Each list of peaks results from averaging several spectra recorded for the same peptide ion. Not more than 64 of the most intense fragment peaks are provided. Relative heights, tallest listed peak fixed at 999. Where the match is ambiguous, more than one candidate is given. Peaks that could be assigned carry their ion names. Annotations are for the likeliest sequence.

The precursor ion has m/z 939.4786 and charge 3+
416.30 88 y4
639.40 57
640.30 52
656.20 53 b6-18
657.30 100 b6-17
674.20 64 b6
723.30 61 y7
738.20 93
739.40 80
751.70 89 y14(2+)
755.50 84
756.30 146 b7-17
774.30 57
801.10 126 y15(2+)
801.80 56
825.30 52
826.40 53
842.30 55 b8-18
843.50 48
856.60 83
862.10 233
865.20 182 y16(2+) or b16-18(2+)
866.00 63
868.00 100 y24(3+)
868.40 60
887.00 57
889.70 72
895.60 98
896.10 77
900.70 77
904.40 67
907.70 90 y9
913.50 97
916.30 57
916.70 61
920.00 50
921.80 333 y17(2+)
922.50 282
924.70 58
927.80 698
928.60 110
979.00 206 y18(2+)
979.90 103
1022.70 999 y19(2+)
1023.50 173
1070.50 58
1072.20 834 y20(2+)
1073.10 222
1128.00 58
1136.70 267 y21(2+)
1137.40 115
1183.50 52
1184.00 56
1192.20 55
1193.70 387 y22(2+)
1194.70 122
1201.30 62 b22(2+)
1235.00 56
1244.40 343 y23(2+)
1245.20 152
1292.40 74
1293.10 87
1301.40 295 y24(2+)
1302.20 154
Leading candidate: NTNTNEVSDLQVNGLFYAIGHIPATK (near certain)
Modified residues: none
Formula: C124H194N34O41
Monoisotopic mass: 2815.4141 Da
Cleavages seen: 13 of 25
Protein: Thioredoxin reductase (trr1, Q92375)
Protein positions: 230-255
Species: Schizosaccharomyces pombe
Order not fixed by the main ion series: N1-T2, L10-Q11, N13-Y17, A18-I19, G20-I22, P23-K26

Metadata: The sample derives from Schizosaccharomyces pombe. The data were collected using CID fragmentation. Fragment m/z values are accurate only to about 0.5.